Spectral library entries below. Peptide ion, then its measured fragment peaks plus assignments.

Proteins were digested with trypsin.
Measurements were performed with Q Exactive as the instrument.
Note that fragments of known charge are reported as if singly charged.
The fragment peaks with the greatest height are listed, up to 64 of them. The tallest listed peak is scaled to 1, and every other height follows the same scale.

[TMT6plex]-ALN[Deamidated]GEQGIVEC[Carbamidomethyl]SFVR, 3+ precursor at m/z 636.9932
• 529.32=1.00 b(3)
• 900.46=0.98 b(7)
• 896.43=0.90 y(7)
• 586.34=0.69 b(4)
• 230.17=0.68 whole tag
• 414.29=0.62 b(2)
• 715.38=0.61 b(5)
• 797.36=0.60 y(6)
• 175.12=0.50 y(1)
• 668.32=0.50 y(5)
• 301.21=0.46 b(1)
• 120.08=0.40 immonium F
• 248.18=0.39
• 376.28=0.34
• 687.39=0.26 a(5)
• 136.08=0.25
• 843.44=0.23 b(6)
• 1066.54=0.22 y(9)
• 508.29=0.20 y(4)
• 444.29=0.13
• 273.21=0.12 a(1)
• 143.12=0.12
• 229.12=0.12 internal-LN[Deamidated]
• 257.16=0.11 y(2)-NH3
• 386.30=0.11 a(2)
• 201.12=0.11 internal-LN[Deamidated]-CO
• 158.09=0.11 y(1)-NH3
• 872.47=0.10 a(7)
• 274.19=0.10 y(2)
• 395.14=0.10 internal-C[Carbamidomethyl]SF
• 779.35=0.10 y(6)-H2O
• 421.26=0.10 y(3)
• 359.10=0.09
• 133.04=0.09 immonium C(cam)
• 240.10=0.09
• 187.07=0.09 internal-GE
• 560.36=0.08
• 432.30=0.08
• 558.35=0.08 a(4)
• 1009.51=0.08 y(8)
• 377.13=0.08 internal-C[Carbamidomethyl]SF-H2O
• 1013.55=0.08 b(8)
• 732.41=0.08
• 489.36=0.07
• 186.09=0.07 internal-QG
• 697.37=0.07 b(5)-H2O
• 141.07=0.07
• 985.55=0.07 a(8)
• 159.09=0.06
• 1909.17=0.06
• 930.49=0.06
• 219.11=0.06
• 235.11=0.06 internal-SF
• 815.45=0.06 a(6)
• 207.11=0.06 internal-SF-CO
• 302.10=0.06 internal-N[Deamidated]GE
• 1067.55=0.06
• 658.39=0.06
• 169.10=0.05
• 188.16=0.05
• 404.23=0.05 y(3)-NH3
• 162.09=0.05
• 1181.64=0.05
• 483.31=0.05
Probability correct: 99%